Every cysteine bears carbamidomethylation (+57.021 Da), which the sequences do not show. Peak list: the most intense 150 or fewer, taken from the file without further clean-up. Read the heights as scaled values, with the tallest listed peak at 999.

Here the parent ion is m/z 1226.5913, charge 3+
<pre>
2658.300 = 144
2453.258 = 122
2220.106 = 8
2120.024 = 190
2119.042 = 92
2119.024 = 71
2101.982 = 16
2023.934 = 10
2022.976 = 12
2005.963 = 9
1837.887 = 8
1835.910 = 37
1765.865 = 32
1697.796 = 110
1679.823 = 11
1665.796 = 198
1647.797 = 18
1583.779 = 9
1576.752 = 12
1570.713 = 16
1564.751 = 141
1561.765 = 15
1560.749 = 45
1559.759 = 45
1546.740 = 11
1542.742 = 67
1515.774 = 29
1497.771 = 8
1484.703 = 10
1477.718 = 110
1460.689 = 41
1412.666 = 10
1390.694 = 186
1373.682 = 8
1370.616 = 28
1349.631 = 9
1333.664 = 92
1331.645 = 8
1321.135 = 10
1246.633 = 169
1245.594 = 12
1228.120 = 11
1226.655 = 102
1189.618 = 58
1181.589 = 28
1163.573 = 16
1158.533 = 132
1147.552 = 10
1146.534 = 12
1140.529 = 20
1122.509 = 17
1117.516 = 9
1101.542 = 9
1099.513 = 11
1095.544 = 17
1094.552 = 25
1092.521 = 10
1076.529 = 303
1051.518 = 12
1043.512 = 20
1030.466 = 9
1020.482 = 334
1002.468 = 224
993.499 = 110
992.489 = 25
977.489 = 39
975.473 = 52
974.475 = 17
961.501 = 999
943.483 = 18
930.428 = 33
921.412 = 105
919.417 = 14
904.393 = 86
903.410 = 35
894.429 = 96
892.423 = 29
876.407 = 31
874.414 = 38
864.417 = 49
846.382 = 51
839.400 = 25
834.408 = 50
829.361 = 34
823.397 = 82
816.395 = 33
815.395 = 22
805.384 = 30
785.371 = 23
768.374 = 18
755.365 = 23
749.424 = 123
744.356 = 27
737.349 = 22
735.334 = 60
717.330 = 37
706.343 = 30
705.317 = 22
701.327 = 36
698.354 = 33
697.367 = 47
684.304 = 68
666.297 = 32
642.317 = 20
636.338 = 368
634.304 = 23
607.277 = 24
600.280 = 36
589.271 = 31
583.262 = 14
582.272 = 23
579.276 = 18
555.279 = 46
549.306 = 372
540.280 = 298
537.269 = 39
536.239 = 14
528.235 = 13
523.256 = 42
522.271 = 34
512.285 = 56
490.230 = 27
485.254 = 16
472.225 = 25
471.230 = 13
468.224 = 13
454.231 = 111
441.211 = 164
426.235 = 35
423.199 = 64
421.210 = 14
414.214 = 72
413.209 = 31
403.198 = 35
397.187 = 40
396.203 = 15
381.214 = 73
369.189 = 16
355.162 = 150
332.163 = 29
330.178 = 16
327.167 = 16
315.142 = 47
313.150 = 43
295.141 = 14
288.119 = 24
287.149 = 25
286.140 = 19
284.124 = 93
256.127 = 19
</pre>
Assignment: QWVADTYGVPQSQVPADAVTSSGSGLDPDISPAYAK - near certain, 99%
Modifications: none
Error: -0.3 ppm
Bond coverage: 24 of 35
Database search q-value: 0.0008
Peak annotations:
961.501 y9
549.306 y5
636.338 y6
1020.482 b9
1076.529 y10
540.280 internal PQSQV
1002.468 b9-H2O
1665.796 y17
1390.694 y14
1246.633 y12
441.211 internal PQSQ
355.162 internal PADA
2658.300 y27
1564.751 y16
749.424 y7
454.231 internal PADAV
1477.718 y15
921.412 b8
284.124 internal PAD
1333.664 y13
904.393 b8-NH3
381.214 y3
414.214 b3
2119.024 y22
684.304 b6-NH3
1542.742 b14-NH3
1189.618 y11
846.382 b7-H2O
315.142 b2
555.279 internal PADAVT
1559.759 b14
313.150 internal PQS
1460.689 b13
397.187 b3-NH3
1835.910 y19
600.280 b5
701.327 b6
903.410 b8-H2O
403.198 internal PAYA
332.163 internal PAY
287.149 a2
992.489 a9
288.119 internal ADT
582.272 b5-H2O
286.140 internal VAD
1647.797 y17-H2O
943.483 y9-H2O
2101.982 y22-NH3
485.254 b4
396.203 b3-H2O
295.141 internal PQS-H2O
421.210 internal TYGV
468.224 b4-NH3
1245.594 b11
1099.513 b10-H2O
1546.740 y16-H2O
1321.135 y27-NH3(2+)

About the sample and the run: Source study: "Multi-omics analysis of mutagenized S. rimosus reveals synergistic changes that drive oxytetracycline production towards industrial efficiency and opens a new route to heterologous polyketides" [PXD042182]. In terms of species, the sample is from Streptomyces rimosus subsp. rimosus. Recorded for this sample: material: cells. Digestion: trypsin. Acquired on Q Exactive HF. The software merged each recognised isotope cluster into one peak at charge 1.